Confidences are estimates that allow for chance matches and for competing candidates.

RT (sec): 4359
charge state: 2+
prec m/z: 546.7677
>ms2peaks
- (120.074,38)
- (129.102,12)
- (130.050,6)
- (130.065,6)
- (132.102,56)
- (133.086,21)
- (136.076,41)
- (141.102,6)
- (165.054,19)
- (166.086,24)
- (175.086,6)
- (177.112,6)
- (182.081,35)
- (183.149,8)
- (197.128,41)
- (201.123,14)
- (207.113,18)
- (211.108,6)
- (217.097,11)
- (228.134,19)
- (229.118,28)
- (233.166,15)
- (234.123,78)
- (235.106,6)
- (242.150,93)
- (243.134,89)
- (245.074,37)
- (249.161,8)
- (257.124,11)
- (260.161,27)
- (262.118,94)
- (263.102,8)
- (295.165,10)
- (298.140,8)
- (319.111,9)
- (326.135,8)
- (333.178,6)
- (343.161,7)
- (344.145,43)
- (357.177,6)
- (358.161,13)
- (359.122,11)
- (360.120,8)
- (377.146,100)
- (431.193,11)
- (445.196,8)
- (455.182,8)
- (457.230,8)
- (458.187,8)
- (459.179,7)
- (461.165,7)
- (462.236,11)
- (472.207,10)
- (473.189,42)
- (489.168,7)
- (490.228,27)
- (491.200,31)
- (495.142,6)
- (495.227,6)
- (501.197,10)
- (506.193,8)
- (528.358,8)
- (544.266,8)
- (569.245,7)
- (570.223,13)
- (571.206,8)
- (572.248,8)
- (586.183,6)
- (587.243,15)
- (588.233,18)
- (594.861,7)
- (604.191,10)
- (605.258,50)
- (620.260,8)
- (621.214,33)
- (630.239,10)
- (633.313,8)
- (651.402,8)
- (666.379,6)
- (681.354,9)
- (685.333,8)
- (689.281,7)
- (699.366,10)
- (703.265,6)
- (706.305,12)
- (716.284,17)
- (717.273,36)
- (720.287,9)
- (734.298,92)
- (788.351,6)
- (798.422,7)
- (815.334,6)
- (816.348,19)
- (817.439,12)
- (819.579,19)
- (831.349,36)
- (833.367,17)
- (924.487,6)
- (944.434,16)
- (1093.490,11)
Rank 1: NFDIDEVQL
Probability: 99%
Also possible: -
Chemical formula: C48H73N11O18; Mass error: +6.7 ppm; Bonds covered: 7 of 8; Protein match: Mitogen-activated protein kinase 6 (MAPK6, Q16659); Protein positions: 372-380; Species: Homo sapiens; Precursor neutral mass: 1091.521 Da
Annotated peaks: 132.10 is y1, 234.12 is a2, 242.15 is y2-H2O, 243.13 is y2-NH3, 260.16 is y2, 262.12 is b2, 344.15 is int(DID), 357.18 is int(EVQ), 358.16 is int(IDE), 360.12 is b3-NH3, 377.15 is b3, 457.23 is int(IDEV), 462.24 is a4, 472.21 is int(DEVQ), 473.19 is int(DIDE), 490.23 is b4, 587.24 is b5-H2O, 588.23 is b5-NH3, 605.26 is b5, 706.31 is a6, 716.28 is b6-H2O, 717.27 is b6-NH3, 734.30 is b6, 816.35 is b7-NH3, 833.37 is b7

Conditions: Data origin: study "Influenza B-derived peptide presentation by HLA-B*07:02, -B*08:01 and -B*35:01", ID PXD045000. The biological material was derived from Homo sapiens. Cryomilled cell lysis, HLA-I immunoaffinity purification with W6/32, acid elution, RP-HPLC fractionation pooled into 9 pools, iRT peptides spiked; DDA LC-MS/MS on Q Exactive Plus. Sample conditions: strain: C1R.B*35:01; material: B-lymphoblastoid cells; genotype: transfected with HLA-B*35:01; treatment: uninfected; extract: HLA class I peptides immunopurified with W6/32 antibody; fraction: pool 8. Protease: none.